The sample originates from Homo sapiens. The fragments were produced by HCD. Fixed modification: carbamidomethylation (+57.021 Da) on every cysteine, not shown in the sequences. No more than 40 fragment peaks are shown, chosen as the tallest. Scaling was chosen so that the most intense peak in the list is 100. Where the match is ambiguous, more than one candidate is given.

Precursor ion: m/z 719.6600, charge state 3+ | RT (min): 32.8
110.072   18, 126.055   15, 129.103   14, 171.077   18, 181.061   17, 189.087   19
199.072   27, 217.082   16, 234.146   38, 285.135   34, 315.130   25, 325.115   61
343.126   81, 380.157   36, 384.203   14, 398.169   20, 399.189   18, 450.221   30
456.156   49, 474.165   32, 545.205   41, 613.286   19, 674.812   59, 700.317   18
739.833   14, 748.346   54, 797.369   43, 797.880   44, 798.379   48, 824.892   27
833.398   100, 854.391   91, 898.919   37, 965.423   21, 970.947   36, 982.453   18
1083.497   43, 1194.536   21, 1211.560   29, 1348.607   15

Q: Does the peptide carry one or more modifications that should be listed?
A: No.

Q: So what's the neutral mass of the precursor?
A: The calculation (m/z − 1.00728) × 3 returns 2155.958 Da.

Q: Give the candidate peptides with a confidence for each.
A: ESGSMAVFHQTQGPSYSESK - 99%

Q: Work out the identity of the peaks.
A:
  833.398 y15^2
  854.391 y8
  343.126 b4-H2O
  674.812 y12^2
  748.346 y13^2
  798.379 y14^2+i
  797.880 y14^2
  1083.497 y10
  797.369 y7
  545.205 b6-H2O
  234.146 y2
  898.919 y16^2
  970.947 y18^2
  285.135 internal FH
  474.165 b5-H2O
  450.221 y4
  1211.560 y11
  199.072 b2-H2O
  824.892 y15-NH3^2
  965.423 y9-NH3
  1194.536 y11-NH3
  189.087 a2
  613.286 y5
  982.453 y9
  110.072 Imm-H
  399.189 y7^2
  700.317 y6
  217.082 b2
  1348.607 y12
  129.103 y1-H2O
  384.203 internal VFH
  739.833 y13-NH3^2

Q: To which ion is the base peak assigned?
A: mz=833.398; ion=y15^2; description=the last 15 residues (AVFHQTQGPSYSESK), charge 2+

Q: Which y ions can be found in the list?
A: y2, y4, y5, y6, y7, y8, y9, y10, y11, y12, y13, y14, y15, y16 and y18.

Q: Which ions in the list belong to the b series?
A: b2.